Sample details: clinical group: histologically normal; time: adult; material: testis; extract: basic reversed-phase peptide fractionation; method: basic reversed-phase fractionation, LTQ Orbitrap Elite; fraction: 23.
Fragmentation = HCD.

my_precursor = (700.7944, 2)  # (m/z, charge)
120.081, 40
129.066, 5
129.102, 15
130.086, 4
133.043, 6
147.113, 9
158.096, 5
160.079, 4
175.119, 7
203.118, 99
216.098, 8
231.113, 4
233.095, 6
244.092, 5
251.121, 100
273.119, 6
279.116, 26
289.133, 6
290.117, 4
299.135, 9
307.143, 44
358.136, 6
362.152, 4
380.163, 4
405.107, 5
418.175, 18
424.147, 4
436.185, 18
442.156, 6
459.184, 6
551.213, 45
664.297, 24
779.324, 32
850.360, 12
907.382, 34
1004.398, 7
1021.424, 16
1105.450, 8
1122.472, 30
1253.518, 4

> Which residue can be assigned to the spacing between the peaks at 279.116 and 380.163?
Peak-to-peak difference 101.047; matches threonine (T), residue mass 101.048.

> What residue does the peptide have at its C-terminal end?
Lysine [K].

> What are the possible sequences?
FMTNGADIDEC[Carbamidomethyl]K
Conf.: 0.99
Other contenders: n/a

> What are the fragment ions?
120.081 = imm. F, 129.066 = internal GA, 129.102 = y1-H2O, 130.086 = y1-NH3, 133.043 = imm. C(cam), 147.113 = y1, 216.098 = internal TN, 233.095 = internal MT, 244.092 = internal GAD, 251.121 = a2, 273.119 = internal TNG, 279.116 = b2, 289.133 = y2-H2O, 290.117 = y2-NH3, 307.143 = y2, 358.136 = internal NGAD, 362.152 = b3-H2O, 380.163 = b3, 405.107 = internal DEC[Carbamidomethyl], 418.175 = y3-H2O, 436.185 = y3, 551.213 = y4, 664.297 = y5, 779.324 = y6, 907.382 = y8, 1004.398 = y9-NH3, 1021.424 = y9, 1105.450 = y10-NH3, 1122.472 = y10, 1253.518 = y11

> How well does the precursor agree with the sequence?
Compared with the calculated m/z (700.7947), the error amounts to -0.4 ppm.

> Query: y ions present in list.
y1, y2, y3, y4, y5, y6, y8, y9, y10 and y11.

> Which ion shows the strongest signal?
The peak at m/z 251.121 is the ion a2, which here means the first 2 residues (FM), charge 1+, minus CO.